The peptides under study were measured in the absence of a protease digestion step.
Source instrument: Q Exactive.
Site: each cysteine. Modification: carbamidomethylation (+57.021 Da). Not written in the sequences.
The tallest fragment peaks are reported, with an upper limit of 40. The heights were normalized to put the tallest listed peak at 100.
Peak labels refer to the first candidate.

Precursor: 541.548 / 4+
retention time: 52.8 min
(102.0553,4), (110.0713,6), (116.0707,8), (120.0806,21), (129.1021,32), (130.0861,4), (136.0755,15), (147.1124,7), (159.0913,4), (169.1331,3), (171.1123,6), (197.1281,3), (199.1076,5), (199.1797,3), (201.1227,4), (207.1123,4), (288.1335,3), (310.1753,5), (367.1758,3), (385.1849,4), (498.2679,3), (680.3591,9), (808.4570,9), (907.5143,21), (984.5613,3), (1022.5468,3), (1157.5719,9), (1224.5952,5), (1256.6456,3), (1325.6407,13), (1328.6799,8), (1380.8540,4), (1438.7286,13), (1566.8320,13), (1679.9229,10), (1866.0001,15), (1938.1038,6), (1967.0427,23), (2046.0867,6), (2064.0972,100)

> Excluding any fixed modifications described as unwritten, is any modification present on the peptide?
None to report.

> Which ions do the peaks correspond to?
- 147.1124: y1
- 310.1753: y2
- 680.3591: y5
- 808.4570: y6
- 907.5143: y7
- 1022.5468: y8
- 1224.5952: y10
- 1325.6407: y11
- 1438.7286: y12
- 1566.8320: y13
- 1679.9229: y14
- 1866.0001: y15
- 1967.0427: y16
- 2064.0972: y17
- 197.1281: b2
- 1256.6456: b11
- 129.1021: y1-H2O
- 130.0861: y1-NH3
- 2046.0867: y17-H2O
- 169.1331: a2
- 171.1123: int. PT-CO
- 199.1076: int. PT
- 288.1335: int. TW
- 367.1758: int. PTW-H2O
- 385.1849: int. PTW
- 498.2679: int. PTWL
- 102.0553: immonium E
- 136.0755: immonium Y
- 159.0913: immonium W

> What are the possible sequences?
VPTWLKLTSDDVKEQIYK (99%)

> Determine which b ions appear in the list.
b2 and b11.

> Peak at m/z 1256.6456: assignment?
m/z 1256.6456, ion b11, the first 11 residues (VPTWLKLTSDD), charge 1+.

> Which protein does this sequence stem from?
Small ribosomal subunit protein uS15 (Rps13, P62301), residues 22 to 39.

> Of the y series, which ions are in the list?
y1, y2, y5, y6, y7, y8, y10, y11, y12, y13, y14, y15, y16 and y17.